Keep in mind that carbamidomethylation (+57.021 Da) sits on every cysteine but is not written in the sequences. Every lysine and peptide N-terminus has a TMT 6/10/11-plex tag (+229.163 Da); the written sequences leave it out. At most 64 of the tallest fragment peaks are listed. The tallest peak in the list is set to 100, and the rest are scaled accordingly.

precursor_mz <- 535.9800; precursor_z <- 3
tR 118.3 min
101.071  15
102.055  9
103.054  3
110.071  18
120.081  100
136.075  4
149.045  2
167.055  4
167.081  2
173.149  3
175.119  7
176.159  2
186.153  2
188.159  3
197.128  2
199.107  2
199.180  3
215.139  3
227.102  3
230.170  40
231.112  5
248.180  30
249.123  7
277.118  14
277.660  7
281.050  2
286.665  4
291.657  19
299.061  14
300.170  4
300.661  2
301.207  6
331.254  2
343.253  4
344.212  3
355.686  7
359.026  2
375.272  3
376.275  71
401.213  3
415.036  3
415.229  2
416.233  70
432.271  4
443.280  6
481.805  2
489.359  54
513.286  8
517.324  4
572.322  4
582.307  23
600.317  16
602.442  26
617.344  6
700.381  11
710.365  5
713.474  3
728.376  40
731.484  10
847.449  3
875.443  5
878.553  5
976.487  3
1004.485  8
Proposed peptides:
* ADPSQFELLK, 99%
Monoisotopic mass: 1604.9180 Da
Precursor error: +0.1 ppm
Intensity explained: 73%
Bond coverage: 9 of 9
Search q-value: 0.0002
Observed mass: 1604.918 Da
Identified fragments: 376.275 is y1, 489.359 is y2, 602.442 is y3, 731.484 is y4, 878.553 is y5, 301.207 is b1, 416.233 is b2, 513.286 is b3, 600.317 is b4, 728.376 is b5, 875.443 is b6, 1004.485 is b7, 713.474 is y4-H2O, 582.307 is b4-H2O, 710.365 is b5-H2O, 572.322 is a4, 700.381 is a5, 847.449 is a6, 976.487 is a7, 249.123 is FE-CO internal, 277.118 is FE internal, 101.071 is imm Q, 102.055 is imm E, 120.081 is imm F, 230.170 is tag ion

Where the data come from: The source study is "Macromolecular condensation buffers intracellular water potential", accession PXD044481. Sample from Mus musculus. Sample conditions: material: primary lung fibroblasts; tmt channels: control, hypoosmotic, hyperosmotic, low temperature, high temperature (duplicates) mixed in one run. The peptides come from proteins digested with trypsin. Instrument: Q Exactive; fragmentation: HCD.